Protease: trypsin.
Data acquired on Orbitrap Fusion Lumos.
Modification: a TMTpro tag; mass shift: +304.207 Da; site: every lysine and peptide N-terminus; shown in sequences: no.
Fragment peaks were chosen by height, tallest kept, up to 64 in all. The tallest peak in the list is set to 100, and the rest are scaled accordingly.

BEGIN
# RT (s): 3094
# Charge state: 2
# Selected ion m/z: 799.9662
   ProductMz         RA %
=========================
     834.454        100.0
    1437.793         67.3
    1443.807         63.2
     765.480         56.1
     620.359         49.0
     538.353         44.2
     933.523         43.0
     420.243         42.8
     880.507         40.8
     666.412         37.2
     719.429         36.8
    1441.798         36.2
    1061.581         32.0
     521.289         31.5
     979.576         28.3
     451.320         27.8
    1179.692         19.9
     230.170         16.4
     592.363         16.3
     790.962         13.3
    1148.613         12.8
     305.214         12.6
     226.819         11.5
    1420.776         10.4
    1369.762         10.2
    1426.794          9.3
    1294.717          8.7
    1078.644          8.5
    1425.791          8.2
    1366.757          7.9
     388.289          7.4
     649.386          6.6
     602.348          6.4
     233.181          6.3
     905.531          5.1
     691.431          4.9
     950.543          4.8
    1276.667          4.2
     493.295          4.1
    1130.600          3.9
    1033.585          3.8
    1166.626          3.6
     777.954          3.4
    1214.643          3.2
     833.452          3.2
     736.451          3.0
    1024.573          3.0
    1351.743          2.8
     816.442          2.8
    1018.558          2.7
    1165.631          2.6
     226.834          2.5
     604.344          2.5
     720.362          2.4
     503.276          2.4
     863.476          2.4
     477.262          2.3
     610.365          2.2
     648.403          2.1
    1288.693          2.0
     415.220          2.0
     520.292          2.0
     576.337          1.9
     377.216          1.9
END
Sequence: DTVVDVQSK
Match confidence: 0.99
Modifications: only the fixed ones
Elemental formula: C57[13C]14H121N13[15N]4O23
Calculated mass: 1597.9172 Da
Error: +0.4 ppm
Share of listed intensity explained: 69%
Order taken from the database: none
Annotated peaks:
- 834.454: b5
- 765.480: y4
- 620.359: b3
- 538.353: y2
- 933.523: b6
- 420.243: b1
- 880.507: y5
- 666.412: y3
- 719.429: b4
- 1061.581: b7
- 521.289: b2
- 979.576: y6
- 451.320: y1
- 1179.692: y8
- 592.363: a3
- 790.962: p-H2O^2
- 1148.613: b8
- 305.214: intact tag
- 1078.644: y7
- 649.386: y3-NH3
- 602.348: b3-H2O
- 905.531: a6
- 691.431: a4
- 493.295: a2
- 1130.600: b8-H2O
- 1033.585: a7
- 816.442: b5-H2O
- 503.276: b2-H2O
- 863.476: y5-NH3
- 648.403: y3-H2O
- 415.220: int TVVD